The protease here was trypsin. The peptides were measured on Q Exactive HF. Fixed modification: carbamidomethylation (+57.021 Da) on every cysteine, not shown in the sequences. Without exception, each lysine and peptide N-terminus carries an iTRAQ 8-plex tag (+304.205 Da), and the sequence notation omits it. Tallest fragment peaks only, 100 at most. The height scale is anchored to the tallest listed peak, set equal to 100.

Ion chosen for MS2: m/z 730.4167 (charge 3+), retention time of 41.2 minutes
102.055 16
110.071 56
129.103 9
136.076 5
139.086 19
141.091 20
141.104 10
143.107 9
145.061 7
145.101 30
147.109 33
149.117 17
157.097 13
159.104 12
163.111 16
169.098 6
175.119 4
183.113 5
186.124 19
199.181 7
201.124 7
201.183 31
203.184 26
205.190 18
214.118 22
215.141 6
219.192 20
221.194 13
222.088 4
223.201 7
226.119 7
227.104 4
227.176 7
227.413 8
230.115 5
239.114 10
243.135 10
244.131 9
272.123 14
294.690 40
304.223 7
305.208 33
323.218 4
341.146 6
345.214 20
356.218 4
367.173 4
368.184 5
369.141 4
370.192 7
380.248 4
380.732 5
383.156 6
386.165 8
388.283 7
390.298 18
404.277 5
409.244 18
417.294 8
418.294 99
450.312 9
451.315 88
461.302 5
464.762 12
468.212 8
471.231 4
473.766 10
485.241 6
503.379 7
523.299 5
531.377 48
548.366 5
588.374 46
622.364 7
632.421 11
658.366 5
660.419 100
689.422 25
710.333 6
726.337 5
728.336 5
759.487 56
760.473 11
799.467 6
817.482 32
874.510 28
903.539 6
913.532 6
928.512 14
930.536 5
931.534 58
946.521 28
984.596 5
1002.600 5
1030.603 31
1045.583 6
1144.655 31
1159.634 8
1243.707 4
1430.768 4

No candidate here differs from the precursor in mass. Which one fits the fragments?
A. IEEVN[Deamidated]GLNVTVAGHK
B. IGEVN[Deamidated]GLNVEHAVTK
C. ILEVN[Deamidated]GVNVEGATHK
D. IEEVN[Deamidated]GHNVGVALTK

Answer: C (ILEVN[Deamidated]GVNVEGATHK). Matched b and y ions stand at 4 for A, 2 for B, 23 for C and 2 for D.

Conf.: confident, 99%
Annotated peaks: 451.315 -> y1, 588.374 -> y2, 294.690 -> y2++, 689.422 -> y3, 345.214 -> y3++, 380.732 -> y4++, 817.482 -> y5, 409.244 -> y5++, 946.521 -> y6, 473.766 -> y6++, 1045.583 -> y7, 523.299 -> y7++, 1159.634 -> y8, 658.366 -> y10++, 418.294 -> b1, 531.377 -> b2, 660.419 -> b3, 759.487 -> b4, 874.510 -> b5, 931.534 -> b6, 1030.603 -> b7, 1144.655 -> b8, 1243.707 -> b9, 799.467 -> y5-H2O, 928.512 -> y6-H2O, 464.762 -> y6-H2O++, 913.532 -> b6-H2O, 390.298 -> a1, 503.379 -> a2, 632.421 -> a3, 903.539 -> a6, 129.103 -> internal GV-CO, 157.097 -> internal GV, 186.124 -> internal VN-CO, 214.118 -> internal VN, 239.114 -> internal TH, 243.135 -> internal LE, 272.123 -> internal VN[Deamidated]G, 367.173 -> internal GATH, 386.165 -> internal N[Deamidated]GVN, 102.055 -> immonium E, 110.071 -> immonium H, 305.208 -> whole tag